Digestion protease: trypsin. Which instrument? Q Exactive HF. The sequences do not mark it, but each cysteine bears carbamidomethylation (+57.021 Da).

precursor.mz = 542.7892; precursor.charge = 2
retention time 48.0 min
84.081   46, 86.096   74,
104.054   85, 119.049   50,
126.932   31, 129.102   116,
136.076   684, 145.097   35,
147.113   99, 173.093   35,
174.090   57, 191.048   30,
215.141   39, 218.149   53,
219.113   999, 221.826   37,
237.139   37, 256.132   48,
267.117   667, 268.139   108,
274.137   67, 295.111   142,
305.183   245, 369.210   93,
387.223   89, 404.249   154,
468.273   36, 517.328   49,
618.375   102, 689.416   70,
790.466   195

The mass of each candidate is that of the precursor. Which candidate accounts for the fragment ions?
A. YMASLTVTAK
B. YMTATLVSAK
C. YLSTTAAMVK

Choice B (YMTATLVSAK).

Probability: 0.99
Ion assignments: immonium Y 136.076; a(2) 267.117; y(3) 305.183; y(8) 790.466; y(4) 404.249; b(2) 295.111; y(1)-H2O 129.102; y(6) 618.375; y(1) 147.113; y(4)-NH3 387.223; immonium M 104.054; immonium L/I 86.096; y(7) 689.416; internal TAT 274.137; y(2) 218.149; y(5) 517.328; immonium K-NH3 84.081; internal TA 173.093; internal TA-CO 145.097